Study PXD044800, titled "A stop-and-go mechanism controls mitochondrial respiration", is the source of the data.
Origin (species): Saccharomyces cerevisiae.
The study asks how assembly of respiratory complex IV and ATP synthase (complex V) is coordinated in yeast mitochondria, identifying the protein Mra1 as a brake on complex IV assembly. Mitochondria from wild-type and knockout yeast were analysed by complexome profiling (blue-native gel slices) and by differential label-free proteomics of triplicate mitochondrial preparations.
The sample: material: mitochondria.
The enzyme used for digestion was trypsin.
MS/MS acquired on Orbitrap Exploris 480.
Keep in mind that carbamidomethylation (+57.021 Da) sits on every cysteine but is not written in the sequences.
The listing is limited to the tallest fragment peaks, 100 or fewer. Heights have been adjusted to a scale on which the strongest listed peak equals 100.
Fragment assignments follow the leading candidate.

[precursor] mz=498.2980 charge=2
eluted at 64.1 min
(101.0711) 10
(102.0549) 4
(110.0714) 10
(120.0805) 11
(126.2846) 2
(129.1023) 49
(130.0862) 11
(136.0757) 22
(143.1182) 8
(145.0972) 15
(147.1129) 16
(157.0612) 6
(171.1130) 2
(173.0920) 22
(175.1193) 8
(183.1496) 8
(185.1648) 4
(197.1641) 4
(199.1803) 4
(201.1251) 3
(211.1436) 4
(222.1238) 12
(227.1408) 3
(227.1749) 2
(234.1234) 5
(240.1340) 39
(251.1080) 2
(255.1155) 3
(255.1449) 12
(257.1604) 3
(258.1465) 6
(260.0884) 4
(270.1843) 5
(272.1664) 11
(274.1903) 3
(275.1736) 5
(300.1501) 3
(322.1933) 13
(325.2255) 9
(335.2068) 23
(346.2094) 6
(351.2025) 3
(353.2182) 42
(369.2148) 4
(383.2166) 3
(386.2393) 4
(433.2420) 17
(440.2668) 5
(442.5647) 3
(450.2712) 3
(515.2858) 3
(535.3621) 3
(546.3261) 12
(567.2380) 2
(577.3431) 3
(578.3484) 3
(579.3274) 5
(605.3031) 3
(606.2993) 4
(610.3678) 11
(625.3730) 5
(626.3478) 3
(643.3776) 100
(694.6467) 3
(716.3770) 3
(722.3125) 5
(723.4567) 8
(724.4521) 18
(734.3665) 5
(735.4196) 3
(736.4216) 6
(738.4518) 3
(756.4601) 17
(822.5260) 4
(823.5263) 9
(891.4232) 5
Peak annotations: y1 +K (147.1129), y2 +Q (275.1736), y3 +A (346.2094), y4 +S (433.2420), y5 +L (546.3261), y6 +P (643.3776), y6²⁺ (322.1933), y7 +L (756.4601), b2 +(-17.03)-QK (240.1340), b3 +L (353.2182), b4 +P (450.2712), y1-H2O (129.1023), y1-NH3 (130.0862), y2-H2O (257.1604), y2-NH3 (258.1465), y6-H2O (625.3730), y6-NH3 (626.3478), y7-H2O (738.4518), b2-H2O (222.1238), b3-H2O (335.2068), a3 (325.2255), internal-LP-CO (183.1496), internal-LS (201.1251), internal-LP (211.1436), internal-PLSA (369.2148), imm(Q) (101.0711)
Rank 1: (-17.03)-QKLPLSAQK
Certainty: 99%
Other candidates: none
Share of listed intensity explained: 59%; Protein: Mitochondrial inner membrane i-AAA protease supercomplex subunit MGR3 (MGR3, Q04472); Species: Saccharomyces cerevisiae; Neutral mass: 994.581 Da